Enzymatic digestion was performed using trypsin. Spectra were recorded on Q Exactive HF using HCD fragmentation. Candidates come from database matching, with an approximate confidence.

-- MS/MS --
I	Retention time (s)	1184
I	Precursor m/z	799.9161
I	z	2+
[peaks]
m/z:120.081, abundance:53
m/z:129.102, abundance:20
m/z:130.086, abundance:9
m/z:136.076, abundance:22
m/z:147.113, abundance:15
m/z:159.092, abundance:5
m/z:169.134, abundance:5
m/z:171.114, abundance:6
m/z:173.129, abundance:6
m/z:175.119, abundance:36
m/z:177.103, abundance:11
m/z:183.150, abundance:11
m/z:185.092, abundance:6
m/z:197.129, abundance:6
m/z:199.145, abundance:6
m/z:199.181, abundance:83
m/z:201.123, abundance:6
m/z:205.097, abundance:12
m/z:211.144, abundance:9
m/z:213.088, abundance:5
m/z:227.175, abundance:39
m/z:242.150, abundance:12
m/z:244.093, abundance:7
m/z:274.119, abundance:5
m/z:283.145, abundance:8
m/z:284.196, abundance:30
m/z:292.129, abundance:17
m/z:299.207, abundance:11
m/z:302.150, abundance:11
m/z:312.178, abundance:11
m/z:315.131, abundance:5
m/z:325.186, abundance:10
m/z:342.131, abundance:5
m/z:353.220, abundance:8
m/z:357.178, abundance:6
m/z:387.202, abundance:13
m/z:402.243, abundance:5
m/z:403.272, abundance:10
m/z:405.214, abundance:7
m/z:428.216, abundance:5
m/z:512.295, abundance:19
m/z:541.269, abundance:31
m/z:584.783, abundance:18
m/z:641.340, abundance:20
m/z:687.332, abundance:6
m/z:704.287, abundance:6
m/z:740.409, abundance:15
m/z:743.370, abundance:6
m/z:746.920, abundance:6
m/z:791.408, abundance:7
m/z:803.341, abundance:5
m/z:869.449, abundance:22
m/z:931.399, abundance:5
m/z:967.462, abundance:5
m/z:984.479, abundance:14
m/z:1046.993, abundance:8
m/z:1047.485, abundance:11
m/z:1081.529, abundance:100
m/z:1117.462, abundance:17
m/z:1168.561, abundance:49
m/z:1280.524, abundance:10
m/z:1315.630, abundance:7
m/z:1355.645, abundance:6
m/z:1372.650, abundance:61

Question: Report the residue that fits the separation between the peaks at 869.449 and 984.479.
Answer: The difference is 115.030, which corresponds to aspartate (D), residue mass 115.027.

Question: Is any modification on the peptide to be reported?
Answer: No.

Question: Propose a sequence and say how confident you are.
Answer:
- IIGFSPDEVESIHR (confident, 99%)

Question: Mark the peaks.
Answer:
m/z 1081.529: y9
m/z 199.181: a2
m/z 1372.650: y12
m/z 120.081: immonium F
m/z 1168.561: y10
m/z 227.175: b2
m/z 175.119: y1
m/z 541.269: y9^2
m/z 284.196: b3
m/z 869.449: y7
m/z 641.340: y5
m/z 512.295: y4
m/z 584.783: y10^2
m/z 292.129: int(GFS)
m/z 740.409: y6
m/z 984.479: y8
m/z 205.097: int(GF)
m/z 177.103: int(GF-28)
m/z 312.178: y2
m/z 405.214: int(IGFS)
m/z 1315.630: y11
m/z 743.370: y13^2
m/z 171.114: int(IG)
m/z 201.123: int(SI)
m/z 185.092: int(SP)
m/z 173.129: int(SI-28)
m/z 213.088: int(PD)
m/z 342.131: int(PDE)
m/z 274.119: int(GFS-18)

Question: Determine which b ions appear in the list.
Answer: b2 and b3.